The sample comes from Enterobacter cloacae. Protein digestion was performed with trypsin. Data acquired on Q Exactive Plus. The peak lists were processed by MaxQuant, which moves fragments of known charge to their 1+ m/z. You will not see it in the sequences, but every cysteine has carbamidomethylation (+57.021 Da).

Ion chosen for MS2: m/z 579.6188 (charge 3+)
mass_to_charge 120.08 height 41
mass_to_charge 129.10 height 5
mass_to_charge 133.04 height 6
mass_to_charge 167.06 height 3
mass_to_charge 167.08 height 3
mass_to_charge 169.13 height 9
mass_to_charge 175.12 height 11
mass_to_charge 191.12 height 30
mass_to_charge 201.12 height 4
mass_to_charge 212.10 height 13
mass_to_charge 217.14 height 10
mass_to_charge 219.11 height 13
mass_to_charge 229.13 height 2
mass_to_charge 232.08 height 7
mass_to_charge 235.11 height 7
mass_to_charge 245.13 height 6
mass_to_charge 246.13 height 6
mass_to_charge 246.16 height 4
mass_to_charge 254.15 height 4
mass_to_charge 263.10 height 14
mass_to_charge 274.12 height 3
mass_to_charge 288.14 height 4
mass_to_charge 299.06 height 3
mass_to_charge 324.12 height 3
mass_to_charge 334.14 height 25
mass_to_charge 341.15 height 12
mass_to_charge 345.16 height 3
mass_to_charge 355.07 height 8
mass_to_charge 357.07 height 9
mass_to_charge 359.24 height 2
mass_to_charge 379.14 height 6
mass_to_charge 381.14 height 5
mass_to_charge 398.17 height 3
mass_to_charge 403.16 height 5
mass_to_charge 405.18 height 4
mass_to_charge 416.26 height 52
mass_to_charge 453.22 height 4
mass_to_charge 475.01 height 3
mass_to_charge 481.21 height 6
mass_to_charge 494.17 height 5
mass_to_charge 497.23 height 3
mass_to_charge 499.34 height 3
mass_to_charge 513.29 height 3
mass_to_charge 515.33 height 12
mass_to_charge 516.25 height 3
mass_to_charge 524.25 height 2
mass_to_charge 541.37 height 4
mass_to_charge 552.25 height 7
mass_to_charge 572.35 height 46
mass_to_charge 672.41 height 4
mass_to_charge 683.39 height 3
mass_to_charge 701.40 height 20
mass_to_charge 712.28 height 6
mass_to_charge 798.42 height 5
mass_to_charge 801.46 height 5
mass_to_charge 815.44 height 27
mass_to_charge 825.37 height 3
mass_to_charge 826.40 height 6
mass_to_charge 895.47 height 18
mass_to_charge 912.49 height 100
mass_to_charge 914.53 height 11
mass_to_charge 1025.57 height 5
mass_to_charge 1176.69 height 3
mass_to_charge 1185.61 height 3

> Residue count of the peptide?
It contains 16 residues.

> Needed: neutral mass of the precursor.
1735.835 Da, found by subtracting 1.00728 from the m/z and multiplying the difference by 3.

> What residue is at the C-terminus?
Arginine (R).

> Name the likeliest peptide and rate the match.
{"AFDFACLPNEGVGLAR": "very high, 99%"}

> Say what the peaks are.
[(120.08, "imm(F)"), (133.04, "imm(C(cam))"), (175.12, "y(1)"), (191.12, "a(2)"), (212.10, "int PN"), (219.11, "b(2)"), (229.13, "y(2)-NH3"), (232.08, "int AC"), (235.11, "int FD-CO"), (246.13, "int CL-CO"), (246.16, "y(2)"), (263.10, "int FD"), (274.12, "int CL"), (334.14, "b(3)"), (341.15, "int PNE"), (345.16, "int ACL"), (359.24, "y(3)"), (379.14, "int FAC"), (398.17, "int PNEG"), (416.26, "y(4)"), (481.21, "b(4)"), (494.17, "int DFAC"), (497.23, "int PNEGV"), (513.29, "y(10)++"), (515.33, "y(5)"), (524.25, "a(5)"), (552.25, "b(5)"), (572.35, "y(6)"), (701.40, "y(7)"), (712.28, "b(6)"), (798.42, "y(8)-NH3"), (815.44, "y(8)"), (825.37, "b(7)"), (895.47, "y(9)-NH3"), (912.49, "y(9)"), (1025.57, "y(10)"), (1185.61, "y(11)")]

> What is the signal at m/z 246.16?
m/z 246.16: y(2), the last 2 residues (AR), charge 1+.